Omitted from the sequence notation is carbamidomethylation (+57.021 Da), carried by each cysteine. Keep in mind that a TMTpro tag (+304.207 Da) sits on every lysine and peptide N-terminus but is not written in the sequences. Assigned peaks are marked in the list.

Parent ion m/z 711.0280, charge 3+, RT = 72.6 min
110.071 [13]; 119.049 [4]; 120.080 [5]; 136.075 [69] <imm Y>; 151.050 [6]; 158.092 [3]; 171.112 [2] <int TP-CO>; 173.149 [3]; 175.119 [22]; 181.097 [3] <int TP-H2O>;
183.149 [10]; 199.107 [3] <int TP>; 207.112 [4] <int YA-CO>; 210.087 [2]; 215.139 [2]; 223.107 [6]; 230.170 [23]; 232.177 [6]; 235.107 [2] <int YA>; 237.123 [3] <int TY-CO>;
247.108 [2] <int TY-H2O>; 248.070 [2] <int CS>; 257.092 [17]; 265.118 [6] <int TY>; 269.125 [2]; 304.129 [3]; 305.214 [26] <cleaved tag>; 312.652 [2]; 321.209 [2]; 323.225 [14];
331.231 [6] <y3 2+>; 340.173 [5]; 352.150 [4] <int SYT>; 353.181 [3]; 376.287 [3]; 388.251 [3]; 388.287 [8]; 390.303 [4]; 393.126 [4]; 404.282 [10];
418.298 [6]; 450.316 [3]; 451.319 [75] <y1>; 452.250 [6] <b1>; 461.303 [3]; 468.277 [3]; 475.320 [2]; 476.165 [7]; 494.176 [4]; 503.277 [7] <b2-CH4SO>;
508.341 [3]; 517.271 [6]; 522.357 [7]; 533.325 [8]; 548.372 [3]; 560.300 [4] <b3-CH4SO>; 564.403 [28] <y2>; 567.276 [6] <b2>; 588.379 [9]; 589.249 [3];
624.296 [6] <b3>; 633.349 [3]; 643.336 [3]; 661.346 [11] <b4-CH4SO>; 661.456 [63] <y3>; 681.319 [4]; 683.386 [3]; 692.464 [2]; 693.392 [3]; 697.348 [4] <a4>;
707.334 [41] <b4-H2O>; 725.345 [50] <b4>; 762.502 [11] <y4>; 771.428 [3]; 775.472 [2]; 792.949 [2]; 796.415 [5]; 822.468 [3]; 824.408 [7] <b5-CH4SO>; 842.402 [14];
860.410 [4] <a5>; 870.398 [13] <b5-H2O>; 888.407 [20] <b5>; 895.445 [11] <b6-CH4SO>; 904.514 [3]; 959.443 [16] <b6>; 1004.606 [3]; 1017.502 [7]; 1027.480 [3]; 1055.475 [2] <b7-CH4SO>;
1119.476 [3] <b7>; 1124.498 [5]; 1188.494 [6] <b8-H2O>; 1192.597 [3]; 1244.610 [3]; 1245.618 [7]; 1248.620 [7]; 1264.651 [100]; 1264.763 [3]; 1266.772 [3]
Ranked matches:
  M(ox)DGTYACSYTPLK (prob. 99%)
Modified residues: oxidation on M1; Calculated monoisotopic mass: 2130.0623 Da; Error: -0.0 ppm; Explained intensity: 54%; Bonds covered: 11 of 12; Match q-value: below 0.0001; Protein: Filamin-B (Flnb, Q80X90); Residues: 700-712; Precursor neutral mass: 2130.062 Da; Residues whose order the peaks leave open: S8-Y9

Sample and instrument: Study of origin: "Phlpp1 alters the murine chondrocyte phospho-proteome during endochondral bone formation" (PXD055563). Taxonomy: Mus musculus. Sample details: material: chondrocytes; extract: total protein (unenriched); fraction: 05. Proteins were subjected to digestion with trypsin. Recorded on Orbitrap Fusion Lumos.